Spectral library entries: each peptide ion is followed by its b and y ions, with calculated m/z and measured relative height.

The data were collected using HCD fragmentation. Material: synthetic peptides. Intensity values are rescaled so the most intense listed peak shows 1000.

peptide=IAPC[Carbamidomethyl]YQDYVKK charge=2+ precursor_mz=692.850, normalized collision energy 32
147.113: 70 y1;
185.128: 80 b2;
275.208: 90 y2;
374.276: 20 y3;
537.340: 70 y4;
552.263: 70 y8 2+;
600.790: 1000 y9 2+;
636.308: 100 y10 2+;
652.366: 30 y5;
780.425: 50 y6;
943.488: 170 y7;
1103.519: 130 y8;
1200.572: 170 y9

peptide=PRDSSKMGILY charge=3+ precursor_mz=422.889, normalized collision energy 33
182.081: 1000 y1;
254.161: 80 b2;
295.165: 100 y2;
336.177: 70 b6 2+;
369.188: 40 b3;
401.697: 40 b7 2+;
430.208: 190 b8 2+;
456.220: 60 b4;
486.750: 180 b9 2+;
543.252: 100 b5;
671.347: 320 b6;
802.388: 70 b7;
859.409: 140 b8;
972.493: 100 b9

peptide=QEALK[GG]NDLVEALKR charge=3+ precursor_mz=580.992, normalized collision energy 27
258.108: 60 b2;
303.214: 10 y2;
329.146: 20 b3;
442.230: 20 b4;
650.373: 1000 y10 2+;
706.915: 330 y11 2+;
742.433: 490 y12 2+;
806.954: 70 y13 2+

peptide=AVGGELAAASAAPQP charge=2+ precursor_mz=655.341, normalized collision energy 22
116.071: 600 y1;
171.113: 20 b2;
244.129: 40 y2;
341.182: 1000 y3;
412.219: 130 y4;
414.198: 50 b5;
483.256: 20 y5;
527.282: 90 b6;
570.288: 150 y6;
598.320: 190 b7;
641.325: 140 y7;
669.357: 160 b8;
712.362: 90 y8;
740.394: 220 b9;
783.400: 60 y9;
827.426: 90 b10;
896.484: 30 y10;
898.463: 170 b11;
969.500: 710 b12;
1066.553: 20 b13;
1194.611: 230 b14

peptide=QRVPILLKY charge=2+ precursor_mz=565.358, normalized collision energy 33
182.081: 50 y1;
241.148: 20 b4 2+;
285.167: 50 b2;
297.690: 40 b5 2+;
310.176: 430 y2;
354.232: 50 b6 2+;
384.235: 60 b3;
410.774: 20 b7 2+;
423.260: 70 y3;
474.821: 10 b8 2+;
536.344: 20 y4;
594.372: 330 b5;
707.456: 850 b6;
820.540: 1000 b7;
948.635: 40 b8

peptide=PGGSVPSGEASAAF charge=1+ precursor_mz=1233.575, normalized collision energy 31
212.103: 140 b3;
299.135: 190 b4;
398.203: 200 b5;
768.352: 160 b9;
836.378: 1000 y9;
839.389: 170 b10;
926.421: 110 b11;
997.458: 80 b12;
1068.496: 130 b13

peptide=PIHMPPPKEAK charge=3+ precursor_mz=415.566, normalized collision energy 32
147.113: 270 y1;
174.605: 20 b3 2+;
211.144: 90 b2;
218.150: 300 y2;
240.125: 150 b4 2+;
286.674: 10 y5 2+;
288.652: 150 b5 2+;
335.200: 160 y6 2+;
347.193: 200 y3;
348.203: 830 b3;
383.727: 200 y7 2+;
385.705: 20 b7 2+;
449.247: 20 y8 2+;
449.752: 10 b8 2+;
475.287: 160 y4;
479.243: 620 b4;
514.273: 50 b9 2+;
517.776: 80 y9 2+;
572.340: 830 y5;
576.296: 190 b5;
669.393: 910 y6;
673.349: 20 b6;
766.446: 1000 y7;
897.486: 110 y8;
898.497: 60 b8

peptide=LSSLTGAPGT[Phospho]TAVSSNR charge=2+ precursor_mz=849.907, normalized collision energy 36
175.119: 480 y1;
201.123: 500 b2;
288.155: 280 b3;
289.162: 140 y2;
376.194: 190 y3;
463.226: 1000 y4;
535.237: 230 y10 2+;
562.294: 550 y5;
633.331: 520 y6;
734.379: 890 y7;
1069.467: 580 y10

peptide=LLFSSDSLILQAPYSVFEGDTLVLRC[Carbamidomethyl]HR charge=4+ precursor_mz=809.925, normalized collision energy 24
175.119: 25 y1;
227.175: 200 b2;
374.244: 25 b3;
613.825: 50 y10 2+;
650.328: 350 y16 3+;
674.007: 125 y17 3+;
678.346: 50 y11 2+;
750.367: 50 b7;
751.880: 150 y12 2+;
754.388: 50 y19 3+;
801.414: 125 y13 2+;
844.930: 150 y14 2+;
863.451: 175 b8;
926.462: 75 y15 2+;
974.989: 1000 y16 2+;
1004.175: 25 y26 3+;
1010.507: 300 y17 2+;
1074.536: 175 y18 2+;
1089.619: 50 b10;
1131.078: 75 y19 2+;
1288.715: 50 b12

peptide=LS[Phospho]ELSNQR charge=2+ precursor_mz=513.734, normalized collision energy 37
175.119: 190 y1;
281.090: 40 b2;
303.178: 90 y2;
309.172: 30 y5 2+;
417.220: 180 y3;
504.252: 1000 y4;
523.216: 20 b4;
617.337: 630 y5;
746.379: 210 y6;
913.378: 20 y7

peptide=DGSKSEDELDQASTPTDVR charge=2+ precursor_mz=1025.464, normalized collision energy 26
175.119: 130 y1;
274.187: 870 y2;
475.215: 40 b5;
587.315: 540 y5;
604.257: 140 b6;
688.362: 140 y6;
719.284: 250 b7;
775.394: 240 y7;
846.432: 220 y8;
848.327: 40 b8;
895.924: 50 y16 2+;
939.440: 40 y17 2+;
961.411: 160 b9;
967.951: 1000 y18 2+;
974.490: 300 y9;
1076.438: 330 b10;
1089.517: 260 y10;
1202.601: 110 y11;
1204.496: 60 b11;
1275.534: 120 b12;
1331.644: 200 y12;
1362.566: 60 b13;
1446.671: 60 y13;
1463.613: 150 b14;
1575.713: 40 y14;
1662.745: 40 y15;
1776.741: 60 b17